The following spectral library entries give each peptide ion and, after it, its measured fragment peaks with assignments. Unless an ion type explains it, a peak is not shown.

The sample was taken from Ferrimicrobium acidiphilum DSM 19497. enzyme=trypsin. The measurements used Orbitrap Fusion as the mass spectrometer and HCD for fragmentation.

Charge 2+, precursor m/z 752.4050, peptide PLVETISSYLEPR
136.076/37 Y immonium,
183.149/77 a2,
211.145/71 b2,
272.174/39 y2,
310.215/29 b3,
522.300/27 b5-H2O,
764.405/29 y6,
851.427/84 y7,
964.507/49 y8,
1065.562/49 y9,
1066.559/64 y9 13C,
1194.609/100 y10,
1293.681/86 y11
How sure: confident

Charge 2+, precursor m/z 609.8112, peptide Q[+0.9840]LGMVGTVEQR
161.074/2 internal GM-CO,
175.118/3 y1,
189.069/3 internal GM,
215.139/22 a2,
225.123/10 b2-H2O,
243.134/5 b2,
282.145/4 b3-H2O,
288.139/1 internal GMV,
300.155/18 b3,
302.154/2 internal LGM,
303.178/8 y2,
385.712/2 y7-H2O^2,
394.718/1 y7^2,
403.201/3 a4,
413.186/11 b4-H2O,
431.196/5 b4,
432.220/6 y3,
502.268/2 a5,
512.254/3 b5-H2O,
530.267/2 b5,
531.290/8 y4,
632.337/11 y5,
671.348/7 y6-H2O,
689.359/100 y6,
770.418/3 y7-H2O,
771.407/2 y7-NH3,
788.427/60 y7,
919.467/9 y8,
958.483/2 y9-H2O,
959.479/2 y9-H2O 13C,
976.488/54 y9
How sure: confident

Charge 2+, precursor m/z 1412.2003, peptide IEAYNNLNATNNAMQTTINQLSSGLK
243.135/9 b2,
314.172/13 b3,
317.219/9 y3,
404.251/26 y4,
491.285/56 y5,
604.369/32 y6,
688.298/33 b6-NH3,
705.322/14 b6,
732.428/25 y7,
801.380/15 b7-NH3,
818.407/29 b7,
846.471/100 y8,
915.420/14 b8-NH3,
959.553/29 y9,
986.461/15 b9-NH3,
1003.493/15 b9,
1060.606/40 y10,
1161.652/62 y11,
1272.686/18 y12-NH3,
1289.708/51 y12,
1403.686/19 precursor-NH3^2,
1420.753/55 y13,
1491.787/34 y14,
1605.826/30 y15,
1606.828/37 y15 13C,
1719.867/39 y16,
1803.906/14 y17-NH3,
1820.924/49 y17,
1891.959/29 y18,
1892.956/39 y18 13C,
1988.968/14 y19-NH3
How sure: confident

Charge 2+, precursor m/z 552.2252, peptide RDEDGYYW
136.076/35 Y immonium,
159.092/9 W immonium,
187.088/1 y1-H2O,
205.098/38 y1,
368.162/20 y2,
516.206/9 b4,
573.228/10 b5,
708.297/19 a6,
736.292/75 b6,
871.360/45 a7,
899.355/100 b7
How sure: fairly confident

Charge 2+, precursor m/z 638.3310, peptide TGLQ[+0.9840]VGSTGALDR
159.076/4 b2,
171.112/1 internal GL,
175.118/3 y1,
201.123/1 internal Q[+0.9840]V-CO,
229.119/1 internal Q[+0.9840]V,
243.133/6 internal LQ[+0.9840],
272.160/12 b3,
290.146/2 y2,
300.155/3 internal GLQ[+0.9840],
342.202/2 internal LQ[+0.9840]V,
373.207/4 a4,
383.193/5 b4-H2O,
399.222/1 internal GLQ[+0.9840]V,
401.203/25 b4,
403.230/2 y3,
472.277/7 a5,
474.266/2 y4,
482.261/4 b5-H2O,
500.272/10 b5,
531.290/10 y5,
629.328/4 precursor-H2O^2,
632.337/10 y6,
719.369/14 y7,
758.378/3 y8-H2O,
776.391/100 y8,
857.452/2 y9-H2O,
875.459/51 y9,
986.489/3 y10-H2O,
1004.502/32 y10,
1117.585/2 y11
How sure: confident